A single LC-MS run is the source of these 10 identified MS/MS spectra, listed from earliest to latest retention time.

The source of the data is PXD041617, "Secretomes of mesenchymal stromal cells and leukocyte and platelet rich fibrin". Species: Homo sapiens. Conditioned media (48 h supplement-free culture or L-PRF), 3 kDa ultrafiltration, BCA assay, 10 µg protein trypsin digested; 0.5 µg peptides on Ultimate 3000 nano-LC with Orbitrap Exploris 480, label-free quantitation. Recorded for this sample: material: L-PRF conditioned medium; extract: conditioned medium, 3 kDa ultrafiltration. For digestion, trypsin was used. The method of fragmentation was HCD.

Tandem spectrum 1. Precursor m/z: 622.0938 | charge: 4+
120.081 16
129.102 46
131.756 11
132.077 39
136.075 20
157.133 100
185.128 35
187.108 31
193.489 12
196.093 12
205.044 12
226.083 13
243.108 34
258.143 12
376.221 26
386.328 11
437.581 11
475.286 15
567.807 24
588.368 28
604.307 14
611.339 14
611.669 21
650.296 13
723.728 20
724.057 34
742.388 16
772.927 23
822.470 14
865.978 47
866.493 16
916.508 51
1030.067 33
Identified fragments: 376.22 [y3 +TQK]; 475.29 [y4 +V]; 588.37 [y5 +I]; 772.93 [y14^2]; 822.47 [y15^2 +V]; 865.98 [y16^2 +S]; 916.51 [y17^2 +T]; 611.34 [y17^3]; 1030.07 [y20^2 +GGL]; 185.13 [b2 +AI]; 129.10 [y1-18]; 258.14 [y2-17]; 157.13 [a2]; 187.11 [int(SV)]; 243.11 [int(NQ)]; 611.67 [y17^3 M+1]
Proposed peptide: AINQGGLTSVAVRGKDC[Carbamidomethyl]AVIVTQK
ID confidence: 90%
Formula: C105H185N33O34S; Share of listed intensity explained: 64%; Neutral mass: 2484.346 Da; Order taken from the database: A1-I2, N3-Q4, G5-L7, A11-V19, T22-K24

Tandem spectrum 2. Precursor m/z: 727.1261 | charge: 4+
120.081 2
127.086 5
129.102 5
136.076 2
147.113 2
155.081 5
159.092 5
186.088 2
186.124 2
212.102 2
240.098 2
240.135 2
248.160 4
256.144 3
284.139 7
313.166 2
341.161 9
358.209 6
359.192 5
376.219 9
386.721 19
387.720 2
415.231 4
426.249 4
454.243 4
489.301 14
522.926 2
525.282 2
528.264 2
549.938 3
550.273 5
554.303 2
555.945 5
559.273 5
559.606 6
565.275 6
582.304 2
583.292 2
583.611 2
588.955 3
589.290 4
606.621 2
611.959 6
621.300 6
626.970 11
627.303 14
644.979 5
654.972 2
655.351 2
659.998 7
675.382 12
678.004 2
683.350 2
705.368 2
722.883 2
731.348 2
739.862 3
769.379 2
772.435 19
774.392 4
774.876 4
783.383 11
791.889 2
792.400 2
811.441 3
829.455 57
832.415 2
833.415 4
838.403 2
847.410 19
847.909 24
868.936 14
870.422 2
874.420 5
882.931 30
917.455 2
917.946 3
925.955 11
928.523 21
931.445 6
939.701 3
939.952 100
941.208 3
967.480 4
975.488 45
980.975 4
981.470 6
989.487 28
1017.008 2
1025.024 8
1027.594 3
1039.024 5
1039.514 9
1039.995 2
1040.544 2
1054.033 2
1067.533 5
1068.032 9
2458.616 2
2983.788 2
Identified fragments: 147.11 [y1 +K]; 248.16 [y2 +T]; 376.22 [y3 +Q]; 489.30 [y4 +I]; 675.38 [y5 +W]; 772.44 [y6 +P]; 386.72 [y6^2]; 829.46 [y7 +G]; 415.23 [y7^2]; 928.52 [y8 +V]; 1027.59 [y9 +V]; 240.10 [b2 +[Gln->pyro-Glu]-QQ]; 739.86 [b12^2]; 783.38 [b13^2 +S]; 847.41 [b14^2 +Q]; 565.28 [b14^3]; 882.93 [b15^2 +A]; 588.96 [b15^3]; 939.95 [b16^2 +N]; 626.97 [b16^3]; 989.49 [b17^2 +V]; 660.00 [b17^3]; 1039.02 [b18^2 +V]; 1067.53 [b19^2 +G]; 129.10 [y1-18]; 358.21 [y3-18]; 359.19 [y3-17]; 811.44 [y7-18]; 731.35 [b12-17^2]; 774.88 [b13-17^2]; 838.40 [b14-18^2]; 874.42 [b15-17^2]; 931.45 [b16-17^2]; 980.98 [b17-17^2]; 212.10 [a2]; 127.09 [int(GP-28)]; 155.08 [int(GP)]; 186.09 [int(AN)]; 256.14 [int(PW-28)]; 284.14 [int(PW)]; 341.16 [int(GPW)]; 454.24 [int(GPWI)]; 525.28 [int(PWIQ)]; 120.08 [imm. F]; 159.09 [imm. W]; 589.29 [b15^3 M+1]; 627.30 [b16^3 M+1]; 847.91 [b14^2 M+1]; 981.47 [b17-17^2 M+1]; 1068.03 [b19^2 M+1]
Proposed peptide: [Gln->pyro-Glu]-QQSNEHLRRQFASQANVVGPWIQTK
ID confidence: 99%
Formula: C127H197N41O38; Share of listed intensity explained: 72%; Neutral mass: 2904.475 Da; Order taken from the database: Q1-Q2, S3-A12

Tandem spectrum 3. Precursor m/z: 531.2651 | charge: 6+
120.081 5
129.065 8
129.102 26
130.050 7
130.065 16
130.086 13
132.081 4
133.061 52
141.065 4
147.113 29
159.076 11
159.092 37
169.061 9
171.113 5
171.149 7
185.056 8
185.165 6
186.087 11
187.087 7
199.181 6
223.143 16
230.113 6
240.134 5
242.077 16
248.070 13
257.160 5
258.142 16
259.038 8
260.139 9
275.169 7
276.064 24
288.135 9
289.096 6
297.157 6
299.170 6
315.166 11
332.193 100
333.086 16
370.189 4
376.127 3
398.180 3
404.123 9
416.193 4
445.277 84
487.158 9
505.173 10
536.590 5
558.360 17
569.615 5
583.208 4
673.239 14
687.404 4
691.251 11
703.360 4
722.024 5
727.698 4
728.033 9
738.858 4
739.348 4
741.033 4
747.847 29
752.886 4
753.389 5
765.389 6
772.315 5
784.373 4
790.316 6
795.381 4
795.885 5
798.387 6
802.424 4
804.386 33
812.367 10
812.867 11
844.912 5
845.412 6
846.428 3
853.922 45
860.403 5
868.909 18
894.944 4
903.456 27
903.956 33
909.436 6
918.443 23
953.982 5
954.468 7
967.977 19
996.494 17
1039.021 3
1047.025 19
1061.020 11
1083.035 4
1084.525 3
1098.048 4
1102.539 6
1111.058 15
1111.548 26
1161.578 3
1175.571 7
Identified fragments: 147.11 [y1 +K]; 275.17 [y2 +Q]; 332.19 [y3 +G]; 445.28 [y4 +I]; 223.14 [y4^2]; 558.36 [y5 +L]; 687.40 [y6 +E]; 802.42 [y7 +D]; 727.70 [y19^3]; 765.39 [y20^3 +L]; 276.06 [b2 +DC[Carbamidomethyl]]; 333.09 [b3 +G]; 404.12 [b4 +A]; 505.17 [b5 +T]; 691.25 [b6 +W]; 790.32 [b7 +V]; 1083.04 [b19^2]; 129.10 [y1-18]; 130.09 [y1-17]; 257.16 [y2-18]; 258.14 [y2-17]; 315.17 [y3-17]; 487.16 [b5-18]; 673.24 [b6-18]; 772.32 [b7-18]; 248.07 [a2]; 376.13 [a4]; 129.07 [int(GA)]; 171.11 [int(LG)]; 186.09 [int(GQ)]; 230.11 [int(GAT)]; 260.14 [int(TW-28)]; 288.14 [int(TW)]; 289.10 [int(C[Carbamidomethyl]GA)]; 299.17 [int(IGQ)]; 416.19 [int(GATW)]; 120.08 [imm. F]; 159.09 [imm. W]; 728.03 [y19^3 M+1]
Proposed peptide: DC[Carbamidomethyl]GATWVVLGHSERRHVFGESDELIGQK
ID confidence: 99%
Formula: C137H212N42O44S; Share of listed intensity explained: 47%; Neutral mass: 3181.547 Da; Order taken from the database: D1-C2, G10-G19, E20-S21

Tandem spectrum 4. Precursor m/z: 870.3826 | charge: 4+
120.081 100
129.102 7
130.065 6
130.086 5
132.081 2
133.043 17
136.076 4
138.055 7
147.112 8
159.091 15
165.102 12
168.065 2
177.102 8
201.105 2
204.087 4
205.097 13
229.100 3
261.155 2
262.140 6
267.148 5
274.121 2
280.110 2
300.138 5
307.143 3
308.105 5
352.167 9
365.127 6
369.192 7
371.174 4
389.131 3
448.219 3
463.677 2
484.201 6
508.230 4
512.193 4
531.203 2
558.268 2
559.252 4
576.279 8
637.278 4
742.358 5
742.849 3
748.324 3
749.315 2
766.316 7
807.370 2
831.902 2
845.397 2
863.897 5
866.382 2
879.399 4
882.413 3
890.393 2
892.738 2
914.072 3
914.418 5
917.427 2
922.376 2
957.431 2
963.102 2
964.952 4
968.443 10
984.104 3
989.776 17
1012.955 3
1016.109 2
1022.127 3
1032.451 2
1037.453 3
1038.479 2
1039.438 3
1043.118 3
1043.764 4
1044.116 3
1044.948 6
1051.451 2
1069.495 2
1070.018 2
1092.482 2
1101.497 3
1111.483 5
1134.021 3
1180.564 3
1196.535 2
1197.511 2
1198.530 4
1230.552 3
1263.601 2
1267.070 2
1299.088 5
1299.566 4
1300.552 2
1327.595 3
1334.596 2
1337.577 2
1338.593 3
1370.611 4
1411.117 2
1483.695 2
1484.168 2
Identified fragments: 147.11 [y1 +K]; 262.14 [y2 +D]; 448.22 [y3 +W]; 576.28 [y4 +Q]; 748.32 [y6 +GD]; 1180.56 [y9 +YRI]; 1327.60 [y10 +M[Oxidation]]; 1483.70 [y12 +GV]; 742.36 [y12^2]; 863.90 [y14^2 +NE]; 914.42 [y15^2 +T]; 964.95 [y16^2 +T]; 1044.95 [y17^2 +C[Carbamidomethyl]]; 1101.50 [y18^2 +I]; 1230.55 [y20^2 +EE]; 1299.09 [y21^2 +H]; 866.38 [y21^3]; 1334.60 [y22^2 +A]; 957.43 [y24^3 +MA]; 1484.17 [y25^2 +P]; 989.78 [y25^3]; 1043.12 [y26^3 +C[Carbamidomethyl]]; 205.10 [b2 +FG]; 352.17 [b3 +F]; 512.19 [b4 +C[Carbamidomethyl]]; 1111.48 [b28^3]; 129.10 [y1-18]; 130.09 [y1-17]; 558.27 [y4-18]; 559.25 [y4-17]; 831.90 [y14-64^2]; 1012.96 [y17-64^2]; 1092.48 [y18-18^2]; 1267.07 [y21-64^2]; 1300.55 [b22-18^2]; 177.10 [a2]; 484.20 [a4]; 201.11 [int(PM-28)]; 229.10 [int(PM)]; 274.12 [int(IC[Carbamidomethyl])]; 280.11 [int(FC[Carbamidomethyl]-28)]; 300.14 [int(PMA)]; 308.11 [int(FC[Carbamidomethyl])]; 365.13 [int(GFC[Carbamidomethyl])]; 371.17 [int(PMAA)]; 389.13 [int(C[Carbamidomethyl]PM)]; 508.23 [int(PMAAH)]; 637.28 [int(PMAAHE)]; 120.08 [imm. F]; 133.04 [imm. C(cam)]; 136.08 [imm. Y]; 159.09 [imm. W]
Proposed peptide: FGFC[Carbamidomethyl]PMAAHEEIC[Carbamidomethyl]TTNEGVM[Oxidation]YRIGDQWDK
ID confidence: 99%
Formula: C150H220N40O48S4; Share of listed intensity explained: 69%; Neutral mass: 3477.501 Da; Order taken from the database: F1-G2, M6-A7, N16-E17, G18-V19, Y21-I23, G24-D25

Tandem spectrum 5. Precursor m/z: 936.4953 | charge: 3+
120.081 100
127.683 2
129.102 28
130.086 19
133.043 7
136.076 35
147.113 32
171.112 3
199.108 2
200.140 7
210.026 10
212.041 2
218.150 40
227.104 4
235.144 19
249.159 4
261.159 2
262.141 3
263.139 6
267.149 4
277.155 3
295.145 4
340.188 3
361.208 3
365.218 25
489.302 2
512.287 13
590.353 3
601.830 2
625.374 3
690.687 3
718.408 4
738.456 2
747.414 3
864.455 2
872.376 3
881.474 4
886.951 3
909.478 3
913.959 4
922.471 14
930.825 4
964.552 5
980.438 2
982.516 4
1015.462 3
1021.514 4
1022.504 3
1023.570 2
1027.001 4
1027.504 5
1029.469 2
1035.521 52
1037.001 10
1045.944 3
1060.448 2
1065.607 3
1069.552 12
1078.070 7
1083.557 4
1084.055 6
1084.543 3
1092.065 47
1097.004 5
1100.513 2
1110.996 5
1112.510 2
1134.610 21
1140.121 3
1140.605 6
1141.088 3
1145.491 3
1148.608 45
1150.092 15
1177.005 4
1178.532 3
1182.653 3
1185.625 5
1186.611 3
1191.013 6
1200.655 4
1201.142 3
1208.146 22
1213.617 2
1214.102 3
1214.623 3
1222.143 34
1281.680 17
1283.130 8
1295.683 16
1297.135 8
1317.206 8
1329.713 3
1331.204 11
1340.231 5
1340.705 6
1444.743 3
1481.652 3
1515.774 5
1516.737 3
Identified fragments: 147.11 [y1 +K]; 218.15 [y2 +A]; 365.22 [y3 +F]; 512.29 [y4 +F]; 625.37 [y5 +L]; 738.46 [y6 +L]; 964.55 [y8 +PE]; 277.16 [b2 +YL]; 909.48 [b7]; 601.83 [b9^2 +RH]; 886.95 [b13^2]; 922.47 [b14^2 +A]; 1035.52 [b16^2 +PE]; 1092.07 [b17^2 +L]; 1148.61 [b18^2 +L]; 1222.14 [b19^2 +F]; 1295.68 [b20^2 +F]; 1331.20 [b21^2 +A]; 129.10 [y1-18]; 130.09 [y1-17]; 200.14 [y2-18]; 1185.63 [b9-17]; 1281.68 [b10-18]; 1444.74 [b11-18]; 913.96 [b14-17^2]; 1027.00 [b16-17^2]; 1083.56 [b17-17^2]; 1213.62 [b19-17^2]; 249.16 [a2]; 930.83 [precursor-17^3]; 199.11 [int(PE-28)]; 227.10 [int(PE)]; 261.16 [int(LF)]; 267.15 [int(FF-28)]; 295.15 [int(FF)]; 340.19 [int(PEL)]; 747.41 [int(PELLFF)]; 120.08 [imm. F]; 136.08 [imm. Y]; 1027.50 [b16-17^2 M+1]; 1084.06 [b17-17^2 M+1]
Proposed peptide: YLYEIARRHPYFYAPELLFFAK
ID confidence: 99%
Formula: C140H195N31O31; Share of listed intensity explained: 67%; Neutral mass: 2806.464 Da; Order taken from the database: Y1-L2, Y3-R7, R8-H9, P10-Y13, P15-E16

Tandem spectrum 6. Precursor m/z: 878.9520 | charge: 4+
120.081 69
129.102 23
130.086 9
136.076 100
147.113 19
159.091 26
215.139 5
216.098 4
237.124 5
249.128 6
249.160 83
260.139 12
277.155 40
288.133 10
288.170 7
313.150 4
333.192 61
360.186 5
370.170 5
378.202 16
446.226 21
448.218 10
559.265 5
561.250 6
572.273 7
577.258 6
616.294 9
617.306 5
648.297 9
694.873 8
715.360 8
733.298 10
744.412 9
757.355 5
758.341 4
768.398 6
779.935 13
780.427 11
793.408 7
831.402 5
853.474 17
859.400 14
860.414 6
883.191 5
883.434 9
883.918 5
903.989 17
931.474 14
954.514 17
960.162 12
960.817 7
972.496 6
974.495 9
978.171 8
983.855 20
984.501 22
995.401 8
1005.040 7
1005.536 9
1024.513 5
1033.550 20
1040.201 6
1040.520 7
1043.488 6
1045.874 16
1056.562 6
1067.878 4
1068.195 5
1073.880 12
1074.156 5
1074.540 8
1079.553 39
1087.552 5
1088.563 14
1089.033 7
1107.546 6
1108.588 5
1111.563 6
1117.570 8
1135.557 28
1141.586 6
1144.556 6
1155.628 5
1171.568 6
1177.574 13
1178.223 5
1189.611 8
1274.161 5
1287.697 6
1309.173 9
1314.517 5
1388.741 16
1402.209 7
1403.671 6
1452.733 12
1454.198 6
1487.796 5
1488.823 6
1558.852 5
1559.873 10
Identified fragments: 147.11 [y1 +K]; 333.19 [y2 +W]; 448.22 [y3 +D]; 577.26 [y4 +E]; 648.30 [y5 +A]; 974.50 [y8 +RVA]; 1287.70 [y11 +SIL]; 1388.74 [y12 +T]; 694.87 [y12^2]; 1487.80 [y13 +V]; 744.41 [y13^2]; 1558.85 [y14 +A]; 779.94 [y14^2]; 853.47 [y15^2 +F]; 903.99 [y16^2 +T]; 954.51 [y17^2 +T]; 1005.04 [y18^2 +T]; 1033.55 [y19^2 +G]; 1189.61 [y22^2 +PSQ]; 793.41 [y22^3]; 960.16 [y26^3]; 983.86 [y27^3 +A]; 1045.87 [y28^3 +W]; 1079.55 [y29^3 +T]; 277.16 [b2 +YL]; 378.20 [b3 +T]; 1135.56 [b9]; 129.10 [y1-18]; 130.09 [y1-17]; 216.10 [y3-17^2]; 1088.56 [y20-18^2]; 1309.17 [y24-18^2]; 360.19 [b3-18]; 617.31 [b5-18]; 559.27 [b9-18^2]; 715.36 [b12-18^2]; 249.16 [a2]; 215.14 [int(LT)]; 260.14 [int(TW-28)]; 288.13 [int(TW)]; 313.15 [int(PSQ)]; 370.17 [int(PSQG)]; 120.08 [imm. F]; 136.08 [imm. Y]; 159.09 [imm. W]; 1005.54 [y18^2 M+1]
Proposed peptide: YLTWASRQEPSQGTTTFAVTSILRVAAEDWK
ID confidence: 99%
Formula: C158H242N42O49; Share of listed intensity explained: 67%; Neutral mass: 3511.779 Da; Order taken from the database: Y1-L2, S6-E9, P10-Q12, S21-L23, R24-A26

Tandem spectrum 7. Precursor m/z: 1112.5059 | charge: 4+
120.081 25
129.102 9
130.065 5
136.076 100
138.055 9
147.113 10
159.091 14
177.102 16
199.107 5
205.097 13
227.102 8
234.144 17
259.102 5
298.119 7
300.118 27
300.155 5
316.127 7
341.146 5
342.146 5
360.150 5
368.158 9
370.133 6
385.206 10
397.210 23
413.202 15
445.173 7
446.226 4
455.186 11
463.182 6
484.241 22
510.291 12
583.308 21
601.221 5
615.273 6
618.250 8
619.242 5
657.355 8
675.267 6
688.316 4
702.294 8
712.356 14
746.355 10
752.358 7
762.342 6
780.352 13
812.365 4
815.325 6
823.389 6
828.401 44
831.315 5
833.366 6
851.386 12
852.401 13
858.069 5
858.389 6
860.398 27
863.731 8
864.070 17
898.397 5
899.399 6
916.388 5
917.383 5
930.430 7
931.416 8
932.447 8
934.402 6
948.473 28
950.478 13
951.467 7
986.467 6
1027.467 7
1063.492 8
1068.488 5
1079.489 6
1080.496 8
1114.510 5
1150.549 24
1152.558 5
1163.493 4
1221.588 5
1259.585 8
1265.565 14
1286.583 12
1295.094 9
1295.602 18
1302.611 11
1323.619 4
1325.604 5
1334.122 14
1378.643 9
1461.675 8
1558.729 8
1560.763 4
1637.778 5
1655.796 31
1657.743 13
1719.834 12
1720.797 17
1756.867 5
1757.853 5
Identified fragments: 147.11 [y1 +K]; 234.14 [y2 +S]; 397.21 [y3 +Y]; 199.11 [y3^2]; 510.29 [y4 +L]; 657.36 [y5 +F]; 446.23 [y7^2 +SF]; 948.47 [y8 +G]; 1063.49 [y9 +D]; 1150.55 [y10 +S]; 1265.57 [y11 +D]; 1378.64 [y12 +L]; 852.40 [y15^2 +PPM]; 205.10 [b2 +GF]; 368.16 [b3 +Y]; 780.35 [b7]; 129.10 [y1-18]; 746.36 [y13-18^2]; 762.34 [b7-18]; 177.10 [a2]; 752.36 [a7]; 259.10 [int(SNG)]; 300.12 [int(PSD)]; 300.16 [int(TTP)]; 341.15 [int(PEN)]; 413.20 [int(PSDI)]; 445.17 [int(EWE)]; 455.19 [int(PENN)]; 463.18 [int(YPSD)]; 618.25 [int(PENNY)]; 120.08 [imm. F]; 136.08 [imm. Y]; 159.09 [imm. W]
Proposed peptide: GFYPSDISVEWESNGQPENNYKTTPPMLDSDGSFFLYSK
ID confidence: 90%
Formula: C201H284N46O67S; Share of listed intensity explained: 44%; Neutral mass: 4445.994 Da; Order taken from the database: G1-F2, P4-I7, S8-T24, P25-M27, S33-F34

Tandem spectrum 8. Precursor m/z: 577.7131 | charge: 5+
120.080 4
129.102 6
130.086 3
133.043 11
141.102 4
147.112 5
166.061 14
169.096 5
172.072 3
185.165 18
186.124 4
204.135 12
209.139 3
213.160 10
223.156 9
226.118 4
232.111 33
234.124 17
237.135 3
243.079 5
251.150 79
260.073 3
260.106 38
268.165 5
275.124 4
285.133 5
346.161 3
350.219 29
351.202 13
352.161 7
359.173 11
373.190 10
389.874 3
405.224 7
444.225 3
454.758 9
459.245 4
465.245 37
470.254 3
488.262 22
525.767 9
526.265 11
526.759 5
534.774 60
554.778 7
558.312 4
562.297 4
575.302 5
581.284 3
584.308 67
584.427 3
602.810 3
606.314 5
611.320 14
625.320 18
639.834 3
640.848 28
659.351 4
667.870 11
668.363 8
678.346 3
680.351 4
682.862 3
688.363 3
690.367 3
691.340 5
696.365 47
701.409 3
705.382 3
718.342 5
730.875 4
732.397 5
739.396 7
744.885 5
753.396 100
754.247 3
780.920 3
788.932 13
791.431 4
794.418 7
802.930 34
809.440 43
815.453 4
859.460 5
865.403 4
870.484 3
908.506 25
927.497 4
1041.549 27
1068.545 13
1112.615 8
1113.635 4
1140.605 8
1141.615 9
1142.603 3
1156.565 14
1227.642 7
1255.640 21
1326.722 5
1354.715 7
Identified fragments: 147.11 [y1 +K]; 204.14 [y2 +G]; 351.20 [y3 +F]; 488.26 [y4 +H]; 625.32 [y5 +H]; 809.44 [y7 +LA]; 405.22 [y7^2]; 908.51 [y8 +V]; 454.76 [y8^2]; 1068.55 [y9 +C[Carbamidomethyl]]; 534.77 [y9^2]; 584.31 [y10^2 +V]; 389.87 [y10^3]; 640.85 [y11^2 +L]; 251.15 [b2 +LH]; 350.22 [b3 +V]; 465.25 [b4 +D]; 562.30 [b5 +P]; 691.34 [b6 +E]; 554.78 [b9^2 +NFR]; 611.32 [b10^2 +L]; 667.87 [b11^2 +L]; 753.40 [b13^2 +GN]; 802.93 [b14^2 +V]; 129.10 [y1-18]; 130.09 [y1-17]; 186.12 [y2-18]; 470.25 [y4-18]; 526.27 [y9-17^2]; 602.81 [b10-17^2]; 659.35 [b11-17^2]; 744.89 [b13-17^2]; 794.42 [b14-17^2]; 223.16 [a2]; 172.07 [int(GN)]; 185.17 [int(VL-28)]; 209.14 [int(HV-28)]; 213.16 [int(VL)]; 232.11 [int(VC[Carbamidomethyl]-28)]; 237.14 [int(HV)]; 260.11 [int(VC[Carbamidomethyl])]; 275.12 [int(HH)]; 285.13 [int(HF)]; 346.16 [int(AHH)]; 352.16 [int(HVD)]; 359.17 [int(VC[Carbamidomethyl]V)]; 373.19 [int(LVC[Carbamidomethyl])]; 444.23 [int(C[Carbamidomethyl]VLA)]; 459.25 [int(LAHH)]; 120.08 [imm. F]; 133.04 [imm. C(cam)]
Proposed peptide: LHVDPENFRLLGNVLVC[Carbamidomethyl]VLAHHFGK
ID confidence: 99%
Formula: C132H206N38O33S; Share of listed intensity explained: 71%; Neutral mass: 2883.529 Da; Order taken from the database: L1-H2, N7-R9, G12-N13, L19-A20

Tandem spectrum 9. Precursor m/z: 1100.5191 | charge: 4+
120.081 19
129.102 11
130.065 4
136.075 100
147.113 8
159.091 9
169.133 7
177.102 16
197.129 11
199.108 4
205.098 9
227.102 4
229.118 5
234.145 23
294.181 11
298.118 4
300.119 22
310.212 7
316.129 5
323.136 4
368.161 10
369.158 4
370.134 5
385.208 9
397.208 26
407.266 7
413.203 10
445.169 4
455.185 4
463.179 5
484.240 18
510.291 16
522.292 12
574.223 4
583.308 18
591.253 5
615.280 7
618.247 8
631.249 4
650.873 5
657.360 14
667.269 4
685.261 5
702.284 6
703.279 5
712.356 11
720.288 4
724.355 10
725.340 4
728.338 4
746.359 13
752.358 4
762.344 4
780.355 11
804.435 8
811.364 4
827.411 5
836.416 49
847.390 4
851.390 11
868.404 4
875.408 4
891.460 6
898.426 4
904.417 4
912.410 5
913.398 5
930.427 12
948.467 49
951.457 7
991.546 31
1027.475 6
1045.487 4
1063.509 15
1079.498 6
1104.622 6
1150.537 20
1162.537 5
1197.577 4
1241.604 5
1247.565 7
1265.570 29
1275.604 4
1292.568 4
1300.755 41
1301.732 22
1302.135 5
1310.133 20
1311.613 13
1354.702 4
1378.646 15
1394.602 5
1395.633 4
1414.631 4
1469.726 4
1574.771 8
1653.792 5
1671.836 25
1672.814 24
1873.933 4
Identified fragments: 147.11 [y1 +K]; 234.15 [y2 +S]; 397.21 [y3 +Y]; 199.11 [y3^2]; 510.29 [y4 +L]; 657.36 [y5 +F]; 804.44 [y6 +F]; 891.46 [y7 +S]; 1063.51 [y9 +DG]; 1150.54 [y10 +S]; 1378.65 [y12 +LD]; 1574.77 [y14 +PV]; 1671.84 [y15 +P]; 836.42 [y15^2]; 1873.93 [y17 +TT]; 1310.13 [y23^2]; 1045.49 [y28^3]; 205.10 [b2 +GF]; 368.16 [b3 +Y]; 667.27 [b6 +PSD]; 780.36 [b7 +I]; 851.39 [b8 +A]; 1079.50 [b10 +VE]; 1265.57 [b11 +W]; 129.10 [y1-18]; 1653.79 [y15-18]; 827.41 [y15-18^2]; 762.34 [b7-18]; 1247.57 [b11-18]; 177.10 [a2]; 752.36 [a7]; 169.13 [int(PV-28)]; 197.13 [int(PV)]; 227.10 [int(PE)]; 229.12 [int(DI)]; 294.18 [int(PPV)]; 298.12 [int(EW-18)]; 300.12 [int(PSD)]; 310.21 [int(PVL)]; 316.13 [int(EW)]; 407.27 [int(PPVL)]; 413.20 [int(PSDI)]; 445.17 [int(EWE)]; 455.19 [int(PENN)]; 463.18 [int(YPSD)]; 484.24 [int(PSDIA)]; 522.29 [int(PPVLD)]; 583.31 [int(PSDIAV)]; 618.25 [int(PENNY)]; 120.08 [imm. F]; 136.08 [imm. Y]; 159.09 [imm. W]
Proposed peptide: GFYPSDIAVEWESNGQPENNYKTTPPVLDSDGSFFLYSK
ID confidence: 99%
Formula: C201H284N46O66; Share of listed intensity explained: 63%; Neutral mass: 4398.047 Da; Order taken from the database: G1-F2, P4-D6, V9-E10, E12-Q16, P17-K22, P26-V27, L28-D29, D31-G32

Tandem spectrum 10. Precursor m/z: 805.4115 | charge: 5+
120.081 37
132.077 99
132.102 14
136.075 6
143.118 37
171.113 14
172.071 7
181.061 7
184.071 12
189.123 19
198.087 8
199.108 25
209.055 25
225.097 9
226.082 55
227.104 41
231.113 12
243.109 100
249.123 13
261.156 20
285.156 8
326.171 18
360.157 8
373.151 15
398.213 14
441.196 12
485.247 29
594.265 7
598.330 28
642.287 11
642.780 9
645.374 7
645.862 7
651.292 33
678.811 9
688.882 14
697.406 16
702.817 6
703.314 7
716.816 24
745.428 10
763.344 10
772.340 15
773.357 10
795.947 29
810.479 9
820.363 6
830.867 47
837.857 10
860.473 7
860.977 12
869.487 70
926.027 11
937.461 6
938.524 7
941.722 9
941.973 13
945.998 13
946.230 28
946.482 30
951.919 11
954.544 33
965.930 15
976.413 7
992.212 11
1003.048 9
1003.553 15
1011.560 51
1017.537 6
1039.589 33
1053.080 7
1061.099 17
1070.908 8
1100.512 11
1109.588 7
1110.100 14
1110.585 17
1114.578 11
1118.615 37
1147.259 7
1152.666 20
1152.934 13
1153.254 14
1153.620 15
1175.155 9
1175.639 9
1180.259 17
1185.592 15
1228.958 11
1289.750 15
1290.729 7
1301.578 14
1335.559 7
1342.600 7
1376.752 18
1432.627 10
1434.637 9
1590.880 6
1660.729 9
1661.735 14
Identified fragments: 261.16 [y2 +NK]; 398.21 [y3 +H]; 485.25 [y4 +S]; 598.33 [y5 +L]; 697.41 [y6 +V]; 810.48 [y7 +L]; 938.52 [y8 +Q]; 1039.59 [y9 +T]; 1152.67 [y10 +I]; 1289.75 [y11 +H]; 645.37 [y11^2]; 1376.75 [y12 +S]; 688.88 [y12^2]; 745.43 [y13^2 +L]; 1590.88 [y14 +T]; 795.95 [y14^2]; 869.49 [y15^2 +F]; 926.03 [y16^2 +L]; 954.54 [y17^2 +G]; 1011.56 [y18^2 +N]; 1061.10 [y19^2 +V]; 1118.62 [y20^2 +D]; 1175.16 [y21^2 +L]; 1185.59 [y32^3]; 243.11 [b2 +NQ]; 1342.60 [b12]; 772.34 [b14^2 +SN]; 837.86 [b15^2 +M]; 951.92 [b17^2 +LD]; 1180.26 [b32^3]; 860.47 [y15-18^2]; 860.98 [y15-17^2]; 1003.05 [y18-17^2]; 1109.59 [y20-18^2]; 1110.10 [y20-17^2]; 225.10 [b2-18]; 226.08 [b2-17]; 763.34 [b14-18^2]; 143.12 [int(GI-28)]; 171.11 [int(GI)]; 172.07 [int(NG)]; 199.11 [int(PE-28)]; 227.10 [int(PE)]; 231.11 [int(FT-18)]; 249.12 [int(FT)]; 285.16 [int(NGL)]; 326.17 [int(PEV)]; 360.16 [int(MLD)]; 441.20 [int(PEVD)]; 120.08 [imm. F]; 1003.55 [y18-17^2 M+1]
Proposed peptide: NQPEVDMSDRGISNMLDVNGLFTLSHITQLVLSHNK
ID confidence: 99%
Formula: C172H280N50O57S2; Share of listed intensity explained: 60%; Neutral mass: 4022.021 Da; Order taken from the database: N1-Q2, P3-E4, V5-I12, S13-N14, N35-K36